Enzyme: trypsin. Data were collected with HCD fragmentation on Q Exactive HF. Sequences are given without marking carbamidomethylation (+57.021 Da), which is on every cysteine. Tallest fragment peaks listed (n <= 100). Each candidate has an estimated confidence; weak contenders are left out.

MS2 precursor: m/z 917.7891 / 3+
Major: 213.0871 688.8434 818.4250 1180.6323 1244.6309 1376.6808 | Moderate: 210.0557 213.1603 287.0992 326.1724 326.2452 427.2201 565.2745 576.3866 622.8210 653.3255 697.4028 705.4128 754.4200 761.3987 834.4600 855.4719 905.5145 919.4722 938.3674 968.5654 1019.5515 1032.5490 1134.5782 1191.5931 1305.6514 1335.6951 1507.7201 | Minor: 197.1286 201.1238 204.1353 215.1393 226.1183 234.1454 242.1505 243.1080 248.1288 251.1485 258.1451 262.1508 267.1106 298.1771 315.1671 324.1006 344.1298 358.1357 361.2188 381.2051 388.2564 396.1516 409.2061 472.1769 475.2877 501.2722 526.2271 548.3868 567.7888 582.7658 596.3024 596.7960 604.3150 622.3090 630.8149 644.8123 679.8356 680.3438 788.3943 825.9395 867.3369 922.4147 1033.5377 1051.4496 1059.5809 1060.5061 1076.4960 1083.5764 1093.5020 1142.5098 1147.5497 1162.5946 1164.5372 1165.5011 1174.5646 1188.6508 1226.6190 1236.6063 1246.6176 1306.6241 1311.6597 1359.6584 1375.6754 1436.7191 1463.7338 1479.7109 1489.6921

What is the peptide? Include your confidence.
LVILHEEANDGNAMPDLTGPVGM[Oxidation]VSR (very strong)

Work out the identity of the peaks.
y2+ at 262.15; y3+ at 361.22; y5+ at 565.27; y7+ at 761.40; y7++ at 381.21; y8+ at 818.43; y9+ at 919.47; y10+ at 1032.55; y12+ at 1244.63; y12++ at 622.82; y13+ at 1375.68; b2+ at 213.16; b3+ at 326.25; b5+ at 576.39; b7+ at 834.46; b8+ at 905.51; b9+ at 1019.55; b10+ at 1134.58; b10++ at 567.79; b11+ at 1191.59; b11++ at 596.30; b12+ at 1305.65; b12++ at 653.33; b13+ at 1376.68; b13++ at 688.84; b14+ at 1507.72; y7-CH4SO+ at 697.40; y8-CH4SO+ at 754.42; y9-CH4SO+ at 855.47; y11-CH4SO+ at 1083.58; y12-CH4SO+ at 1180.63; y12-H2O+ at 1226.62; b9-H2O++ at 501.27; b11-NH3+ at 1174.56; b12-NH3++ at 644.81; b13-NH3+ at 1359.66; b13-H2O++ at 679.84; b14-H2O+ at 1489.69; b24-H2O++ at 1236.61; int(PV) at 197.13; int(PD) at 213.09; int(LT) at 215.14; int(GNA) at 243.11; int(LH) at 251.15; int(HE) at 267.11; int(NDG) at 287.10; int(PDL) at 326.17; int(MPD) at 344.13; int(ANDG) at 358.14; int(HEE) at 396.15; int(PDLT) at 427.22

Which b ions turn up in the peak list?
b2, b3, b5, b7, b8, b9, b10, b11, b12, b13 and b14.